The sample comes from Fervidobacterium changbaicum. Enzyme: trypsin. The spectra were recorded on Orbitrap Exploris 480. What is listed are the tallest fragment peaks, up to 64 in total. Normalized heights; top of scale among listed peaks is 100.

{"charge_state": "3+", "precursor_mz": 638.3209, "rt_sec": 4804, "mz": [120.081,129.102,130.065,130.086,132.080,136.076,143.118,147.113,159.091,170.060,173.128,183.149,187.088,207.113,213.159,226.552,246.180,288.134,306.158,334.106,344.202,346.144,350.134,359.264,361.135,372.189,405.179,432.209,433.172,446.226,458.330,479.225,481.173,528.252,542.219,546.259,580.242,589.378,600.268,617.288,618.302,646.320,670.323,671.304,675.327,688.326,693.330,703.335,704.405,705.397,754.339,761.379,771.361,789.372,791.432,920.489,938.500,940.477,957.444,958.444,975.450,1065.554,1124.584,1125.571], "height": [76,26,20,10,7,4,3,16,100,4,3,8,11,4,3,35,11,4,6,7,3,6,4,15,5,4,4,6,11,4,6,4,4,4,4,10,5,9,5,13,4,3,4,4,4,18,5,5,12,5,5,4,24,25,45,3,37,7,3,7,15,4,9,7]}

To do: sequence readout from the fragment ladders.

Neutral precursor mass: 1911.941 Da, from m/z 638.3209 at charge 3+.

Here is the y series, read from the C-terminus and starting from water plus a proton (19.018):
y1 147.113: +128.095 = K
y2 246.180: +99.067 = V
y3 359.264: +113.084 = L/I
y4 458.330: +99.066 = V
y5 589.378: +131.048 = M
y6 704.405: +115.027 = D
y7 791.432: +87.027 = S
y8 938.500: +147.068 = F
y9 1124.584: +186.084 = W
Whole peptide (MH+) minus the last y ion: 788.36 = a stretch that the mass alone does not identify

For the b series, read from the N-terminus and start from a proton (1.007):
b? 446.226: +445.219 = a stretch that the mass alone does not identify
b? 617.288: +171.062 = a gap consistent with G + N
b? 688.326: +71.038 = A
b? 789.372: +101.046 = T
b? 975.450: +186.078 = W

The steps fix <gap 445.219><gap 171.062>ATWFSDMVLVK, where a mass stands for residues that they leave open. L = Leu or Ile.

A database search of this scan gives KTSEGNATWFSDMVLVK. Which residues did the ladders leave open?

445.219: KTSE, 445.217 by calculation
171.062: GN, 171.064 by calculation
The peptide's calculated mass is 1911.940 Da.

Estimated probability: 99%
Identified fragments:
mz,ion
120.081,Imm-F
129.102,y1-H2O
130.086,y1-NH3
147.113,y1
159.091,Imm-W
213.159,internal VL
246.180,y2
288.134,internal TW
334.106,internal SDM
344.202,internal MVL
346.144,internal DMV
350.134,internal FSD
359.264,y3
433.172,internal SDMV
446.226,b4
458.330,y4
479.225,b9-H2O^2+
481.173,internal FSDM
589.378,y5
600.268,b6-NH3
617.288,b6
671.304,b7-NH3
688.326,b7
704.405,y6
761.379,a8
771.361,b8-H2O
789.372,b8
791.432,y7
920.489,y8-H2O
938.500,y8
957.444,b9-H2O
975.450,b9
1124.584,y9